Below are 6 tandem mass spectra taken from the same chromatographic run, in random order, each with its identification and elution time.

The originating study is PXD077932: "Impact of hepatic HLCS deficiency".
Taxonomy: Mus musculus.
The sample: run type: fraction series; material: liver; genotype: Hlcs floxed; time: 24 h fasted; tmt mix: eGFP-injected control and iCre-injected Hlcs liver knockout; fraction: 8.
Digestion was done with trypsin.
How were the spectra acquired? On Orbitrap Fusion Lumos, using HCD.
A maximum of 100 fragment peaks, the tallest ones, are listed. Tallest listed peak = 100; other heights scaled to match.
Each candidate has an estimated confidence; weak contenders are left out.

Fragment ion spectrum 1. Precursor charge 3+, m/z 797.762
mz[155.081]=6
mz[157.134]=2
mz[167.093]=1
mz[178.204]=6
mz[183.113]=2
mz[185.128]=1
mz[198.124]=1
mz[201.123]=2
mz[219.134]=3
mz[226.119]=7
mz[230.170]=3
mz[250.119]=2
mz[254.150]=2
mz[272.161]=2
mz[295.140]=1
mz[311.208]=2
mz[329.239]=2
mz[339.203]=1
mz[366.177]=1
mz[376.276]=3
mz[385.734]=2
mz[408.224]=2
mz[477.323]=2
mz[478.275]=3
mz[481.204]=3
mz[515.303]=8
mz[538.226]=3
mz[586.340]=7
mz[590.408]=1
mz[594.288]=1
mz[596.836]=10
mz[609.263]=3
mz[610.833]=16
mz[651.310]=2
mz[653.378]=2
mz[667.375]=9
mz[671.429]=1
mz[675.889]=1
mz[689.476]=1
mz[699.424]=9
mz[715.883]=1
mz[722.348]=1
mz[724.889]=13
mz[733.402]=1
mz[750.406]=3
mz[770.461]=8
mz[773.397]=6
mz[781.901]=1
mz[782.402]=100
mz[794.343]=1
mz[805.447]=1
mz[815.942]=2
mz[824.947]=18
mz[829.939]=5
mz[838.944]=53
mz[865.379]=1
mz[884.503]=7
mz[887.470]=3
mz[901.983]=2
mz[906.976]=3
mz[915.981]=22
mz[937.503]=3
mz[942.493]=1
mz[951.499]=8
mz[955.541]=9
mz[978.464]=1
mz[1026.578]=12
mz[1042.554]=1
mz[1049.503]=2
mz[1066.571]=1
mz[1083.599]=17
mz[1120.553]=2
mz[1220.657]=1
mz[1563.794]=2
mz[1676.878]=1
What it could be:
1. (+229.16)-VADALANAAGHLDDLPGALSALS: 0.99
Peak labels:
  155.081 internal PG
  157.134 internal AL-CO
  185.128 internal AL
  201.123 y2-H2O
  219.134 y2
  226.119 internal PGA
  230.170 cleaved tag
  272.161 y3-H2O
  329.239 b1
  339.203 internal LPGA
  366.177 internal HLD
  481.204 internal HLDD
  515.303 b3
  586.340 b4
  610.833 b11^2
  667.375 b12^2
  671.429 a5
  699.424 b5
  715.883 b13-H2O^2
  724.889 b13^2
  770.461 b6
  773.397 b14-H2O^2
  782.402 b14^2
  829.939 b15-H2O^2
  838.944 b15^2
  884.503 b7
  887.470 b16^2
  906.976 b17-H2O^2
  915.981 b17^2
  942.493 b18-H2O^2
  951.499 b18^2
  955.541 b8
  1026.578 b9
  1042.554 b20-H2O^2
  1066.571 b10-NH3
  1083.599 b10
  1220.657 b11
  1563.794 b14
  1676.878 b15
RT (min): 78.6

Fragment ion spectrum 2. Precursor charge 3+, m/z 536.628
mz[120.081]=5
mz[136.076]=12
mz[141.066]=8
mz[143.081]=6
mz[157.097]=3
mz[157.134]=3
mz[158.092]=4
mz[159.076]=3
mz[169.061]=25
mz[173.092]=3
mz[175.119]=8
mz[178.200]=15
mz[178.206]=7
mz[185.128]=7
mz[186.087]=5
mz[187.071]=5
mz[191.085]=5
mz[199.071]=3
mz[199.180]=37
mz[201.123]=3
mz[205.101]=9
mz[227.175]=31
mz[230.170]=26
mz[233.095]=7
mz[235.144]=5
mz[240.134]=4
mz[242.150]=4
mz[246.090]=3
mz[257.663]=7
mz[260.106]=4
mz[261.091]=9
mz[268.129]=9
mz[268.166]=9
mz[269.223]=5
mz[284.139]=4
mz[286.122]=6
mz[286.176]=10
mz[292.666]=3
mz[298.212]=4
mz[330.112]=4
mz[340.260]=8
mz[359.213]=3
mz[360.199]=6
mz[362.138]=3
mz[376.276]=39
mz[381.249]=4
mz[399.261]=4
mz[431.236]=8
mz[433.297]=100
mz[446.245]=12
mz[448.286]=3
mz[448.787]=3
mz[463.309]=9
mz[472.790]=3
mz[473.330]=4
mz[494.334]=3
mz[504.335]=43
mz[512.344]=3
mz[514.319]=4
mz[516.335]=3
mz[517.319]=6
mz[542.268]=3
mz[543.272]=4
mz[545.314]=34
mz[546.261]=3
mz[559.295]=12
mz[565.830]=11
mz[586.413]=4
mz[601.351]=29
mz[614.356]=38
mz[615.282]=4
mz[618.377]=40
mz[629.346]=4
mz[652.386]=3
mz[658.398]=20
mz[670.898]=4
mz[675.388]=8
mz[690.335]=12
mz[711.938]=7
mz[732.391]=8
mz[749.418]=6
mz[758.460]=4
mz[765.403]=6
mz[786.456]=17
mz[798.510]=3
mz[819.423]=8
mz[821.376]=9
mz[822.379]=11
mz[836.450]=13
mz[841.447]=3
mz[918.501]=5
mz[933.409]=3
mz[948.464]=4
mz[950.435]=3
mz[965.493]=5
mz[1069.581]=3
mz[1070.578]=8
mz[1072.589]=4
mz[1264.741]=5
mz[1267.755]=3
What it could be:
1. LLLATMESMNAGK(+229.16): 0.99
Peak labels:
  199.180 a2
  227.175 b2
  230.170 cleaved tag
  268.166 internal LAT-H2O
  286.176 internal LAT
  298.212 internal LLA
  340.260 b3
  362.138 internal TME
  376.276 y1
  399.261 internal LLAT
  433.297 y2
  494.334 b5-H2O
  504.335 y3
  512.344 b5
  601.351 y4-NH3
  618.377 y4
  732.391 y5-NH3
  749.418 y5
  819.423 y6-NH3
  836.450 y6
  841.447 b8-H2O
  948.464 y7-NH3
  965.493 y7
RT (min): 60.8

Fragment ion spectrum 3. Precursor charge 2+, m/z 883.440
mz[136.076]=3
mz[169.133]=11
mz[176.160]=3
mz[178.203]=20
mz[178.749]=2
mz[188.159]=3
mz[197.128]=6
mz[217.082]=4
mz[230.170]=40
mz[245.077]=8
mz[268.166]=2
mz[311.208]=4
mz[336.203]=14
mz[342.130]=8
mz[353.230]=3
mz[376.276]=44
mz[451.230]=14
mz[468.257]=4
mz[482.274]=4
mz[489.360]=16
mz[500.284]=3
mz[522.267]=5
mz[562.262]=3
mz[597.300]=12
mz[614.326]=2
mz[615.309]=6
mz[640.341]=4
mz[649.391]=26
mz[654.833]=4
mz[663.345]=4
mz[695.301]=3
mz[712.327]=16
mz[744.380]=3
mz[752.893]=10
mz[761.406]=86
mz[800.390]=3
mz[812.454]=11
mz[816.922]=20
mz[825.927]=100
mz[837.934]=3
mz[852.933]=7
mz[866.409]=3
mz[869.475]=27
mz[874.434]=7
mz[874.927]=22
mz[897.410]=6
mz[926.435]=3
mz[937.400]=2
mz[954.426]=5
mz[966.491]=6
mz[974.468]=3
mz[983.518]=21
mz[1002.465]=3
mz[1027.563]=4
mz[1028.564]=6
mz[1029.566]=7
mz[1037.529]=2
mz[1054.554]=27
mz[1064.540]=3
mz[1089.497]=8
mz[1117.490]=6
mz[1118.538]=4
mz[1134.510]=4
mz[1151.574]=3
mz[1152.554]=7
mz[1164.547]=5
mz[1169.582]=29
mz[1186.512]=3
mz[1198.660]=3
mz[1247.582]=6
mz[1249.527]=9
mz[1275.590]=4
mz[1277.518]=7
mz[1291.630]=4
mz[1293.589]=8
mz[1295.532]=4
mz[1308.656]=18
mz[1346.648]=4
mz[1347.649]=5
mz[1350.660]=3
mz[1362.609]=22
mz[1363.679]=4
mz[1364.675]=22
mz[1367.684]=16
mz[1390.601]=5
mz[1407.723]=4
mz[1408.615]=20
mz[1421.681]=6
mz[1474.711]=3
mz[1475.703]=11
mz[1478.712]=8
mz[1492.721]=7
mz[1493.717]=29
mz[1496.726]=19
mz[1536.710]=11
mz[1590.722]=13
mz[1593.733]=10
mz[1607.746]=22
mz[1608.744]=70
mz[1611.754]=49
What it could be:
1. DEPVRDANGYC(+57.02)IK(+229.16): 0.99
Peak labels:
  136.076 Y immonium
  169.133 internal PV-CO
  197.128 internal PV
  217.082 a2
  230.170 cleaved tag
  245.077 b2
  342.130 b3
  353.230 internal PVR
  376.276 y1
  468.257 internal PVRD
  482.274 internal EPVR
  489.360 y2
  597.300 b5
  649.391 y3
  654.833 y9-NH3^2
  663.345 y9^2
  695.301 b6-NH3
  712.327 b6
  752.893 y11-NH3^2
  761.406 y11^2
  812.454 y4
  816.922 y12-H2O^2
  825.927 y12^2
  869.475 y5
  874.434 precursor-H2O^2
  874.927 precursor-NH3^2
  897.410 b8
  926.435 a9
  937.400 b9-NH3
  954.426 b9
  966.491 y6-NH3
  983.518 y6
  1037.529 y7-NH3
  1054.554 y7
  1089.497 a10
  1117.490 b10
  1151.574 y8-H2O
  1152.554 y8-NH3
  1169.582 y8
  1249.527 a11
  1277.518 b11
  1308.656 y9-NH3
  1362.609 a12
  1390.601 b12
  1407.723 y10-NH3
RT (min): 37.8

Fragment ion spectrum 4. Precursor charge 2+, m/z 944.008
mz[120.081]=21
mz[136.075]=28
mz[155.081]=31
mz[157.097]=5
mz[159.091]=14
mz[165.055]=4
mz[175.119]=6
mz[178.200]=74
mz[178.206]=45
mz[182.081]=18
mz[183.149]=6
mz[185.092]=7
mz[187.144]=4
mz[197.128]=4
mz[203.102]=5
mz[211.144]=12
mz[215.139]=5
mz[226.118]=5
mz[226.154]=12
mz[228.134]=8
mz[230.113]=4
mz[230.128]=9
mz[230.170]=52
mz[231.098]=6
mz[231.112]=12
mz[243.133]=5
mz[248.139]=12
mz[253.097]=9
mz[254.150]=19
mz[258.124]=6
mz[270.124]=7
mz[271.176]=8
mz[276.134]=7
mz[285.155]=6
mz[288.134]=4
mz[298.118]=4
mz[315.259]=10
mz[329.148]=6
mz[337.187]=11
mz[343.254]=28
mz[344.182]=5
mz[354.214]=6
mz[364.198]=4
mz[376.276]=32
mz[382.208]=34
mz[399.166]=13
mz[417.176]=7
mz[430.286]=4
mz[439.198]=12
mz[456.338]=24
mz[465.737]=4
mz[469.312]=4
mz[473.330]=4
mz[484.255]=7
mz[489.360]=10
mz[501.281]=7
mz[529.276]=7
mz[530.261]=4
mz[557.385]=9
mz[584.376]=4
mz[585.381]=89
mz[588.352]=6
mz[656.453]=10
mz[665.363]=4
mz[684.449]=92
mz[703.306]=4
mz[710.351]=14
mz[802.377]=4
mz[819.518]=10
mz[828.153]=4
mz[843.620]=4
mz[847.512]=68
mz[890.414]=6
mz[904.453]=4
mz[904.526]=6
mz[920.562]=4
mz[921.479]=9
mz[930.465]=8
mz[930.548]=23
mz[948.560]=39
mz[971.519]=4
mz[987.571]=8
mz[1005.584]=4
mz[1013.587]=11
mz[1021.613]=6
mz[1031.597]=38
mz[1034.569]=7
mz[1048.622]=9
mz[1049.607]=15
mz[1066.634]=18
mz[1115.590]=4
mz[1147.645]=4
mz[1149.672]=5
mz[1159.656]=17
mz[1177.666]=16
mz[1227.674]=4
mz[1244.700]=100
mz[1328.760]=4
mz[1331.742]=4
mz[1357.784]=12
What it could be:
1. (+229.16)-ILEVYTTQPGVQFY: 0.99
Peak labels:
  120.081 F immonium
  136.075 Y immonium
  182.081 y1
  230.170 cleaved tag
  254.150 internal PGV
  285.155 internal GVQ
  315.259 a1
  329.148 y2
  343.254 b1
  382.208 internal QPGV
  439.198 y3-H2O
  456.338 b2
  529.276 internal PGVQF
  557.385 a3
  585.381 b3
  656.453 a4
  684.449 b4
  710.351 y6
  819.518 a5
  847.512 b5
  920.562 a6
  930.548 b6-H2O
  948.560 b6
  1021.613 a7
  1031.597 b7-H2O
  1049.607 b7
  1149.672 a8
  1159.656 b8-H2O
  1177.666 b8
  1331.742 b10
RT (min): 74.4

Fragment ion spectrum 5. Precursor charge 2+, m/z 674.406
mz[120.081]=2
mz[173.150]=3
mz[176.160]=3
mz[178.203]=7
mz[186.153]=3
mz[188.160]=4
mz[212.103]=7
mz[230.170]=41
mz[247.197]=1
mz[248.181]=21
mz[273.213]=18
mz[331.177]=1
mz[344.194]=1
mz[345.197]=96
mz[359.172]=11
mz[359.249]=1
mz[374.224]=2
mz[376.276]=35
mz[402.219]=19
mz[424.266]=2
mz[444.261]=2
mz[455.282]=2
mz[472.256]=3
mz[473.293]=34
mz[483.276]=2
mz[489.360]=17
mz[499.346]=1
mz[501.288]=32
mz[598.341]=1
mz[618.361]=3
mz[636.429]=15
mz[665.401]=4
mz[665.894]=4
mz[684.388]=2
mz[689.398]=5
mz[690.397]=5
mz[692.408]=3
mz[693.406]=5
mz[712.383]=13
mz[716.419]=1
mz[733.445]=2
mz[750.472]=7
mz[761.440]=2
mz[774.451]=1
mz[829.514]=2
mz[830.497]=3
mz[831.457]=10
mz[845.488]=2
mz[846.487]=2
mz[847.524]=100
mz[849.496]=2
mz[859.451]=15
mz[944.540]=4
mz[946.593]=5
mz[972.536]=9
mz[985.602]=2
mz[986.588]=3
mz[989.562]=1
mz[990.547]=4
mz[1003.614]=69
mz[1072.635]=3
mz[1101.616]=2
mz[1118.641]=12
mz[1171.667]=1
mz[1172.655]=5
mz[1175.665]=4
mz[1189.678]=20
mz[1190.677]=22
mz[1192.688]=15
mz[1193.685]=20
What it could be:
1. (+229.16)-N(+0.98)GVPNFLK(+229.16): 0.99
Peak labels:
  120.081 F immonium
  212.103 internal PN
  230.170 cleaved tag
  345.197 b1
  359.172 internal PNF
  359.249 y1-NH3
  374.224 a2
  376.276 y1
  402.219 b2
  424.266 y5^2
  472.256 internal PNFL
  473.293 a3
  483.276 b3-H2O
  489.360 y2
  501.288 b3
  598.341 b4
  636.429 y3
  665.401 precursor-H2O^2
  665.894 precursor-NH3^2
  684.388 a5
  712.383 b5
  733.445 y4-NH3
  750.472 y4
  830.497 y5-NH3
  831.457 a6
  847.524 y5
  859.451 b6
  944.540 a7
  946.593 y6
  972.536 b7
  986.588 y7-NH3
  1003.614 y7
RT (min): 60.7

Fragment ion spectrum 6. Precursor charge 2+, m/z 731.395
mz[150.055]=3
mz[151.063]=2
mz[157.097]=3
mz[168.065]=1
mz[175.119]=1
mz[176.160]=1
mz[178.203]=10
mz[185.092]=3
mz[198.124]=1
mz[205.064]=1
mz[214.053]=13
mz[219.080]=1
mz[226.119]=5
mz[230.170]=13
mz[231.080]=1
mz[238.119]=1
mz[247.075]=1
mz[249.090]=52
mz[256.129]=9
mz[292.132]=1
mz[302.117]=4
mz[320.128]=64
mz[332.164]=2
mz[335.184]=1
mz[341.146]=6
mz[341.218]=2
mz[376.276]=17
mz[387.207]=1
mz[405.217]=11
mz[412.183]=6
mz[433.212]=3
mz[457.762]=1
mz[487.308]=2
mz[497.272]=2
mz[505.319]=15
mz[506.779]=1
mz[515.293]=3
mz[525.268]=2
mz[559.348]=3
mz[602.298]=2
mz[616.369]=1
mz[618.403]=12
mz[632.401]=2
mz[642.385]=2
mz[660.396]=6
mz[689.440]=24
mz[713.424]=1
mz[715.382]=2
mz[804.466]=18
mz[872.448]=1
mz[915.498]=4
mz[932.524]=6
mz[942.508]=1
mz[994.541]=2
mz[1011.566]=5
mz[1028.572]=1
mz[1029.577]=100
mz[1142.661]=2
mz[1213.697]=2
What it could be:
1. TM(+15.99)AIPQDALEK(+229.16): 0.99
Peak labels:
  185.092 b2-CH4SO
  198.124 internal PQ-CO
  219.080 internal M(+15.99)A
  226.119 internal PQ
  230.170 cleaved tag
  231.080 b2-H2O
  249.090 b2
  256.129 b3-CH4SO
  292.132 a3
  302.117 b3-H2O
  320.128 b3
  332.164 internal M(+15.99)AI
  341.146 internal PQD
  376.276 y1
  405.217 a4
  412.183 internal PQDA
  433.212 b4
  457.762 y6-H2O^2
  487.308 y2-H2O
  505.319 y2
  506.779 y7-NH3^2
  515.293 y7^2
  525.268 internal PQDAL
  618.403 y3
  689.440 y4
  804.466 y5
  915.498 y6-NH3
  932.524 y6
  1011.566 y7-H2O
  1029.577 y7
  1142.661 y8
  1213.697 y9
RT (min): 43.8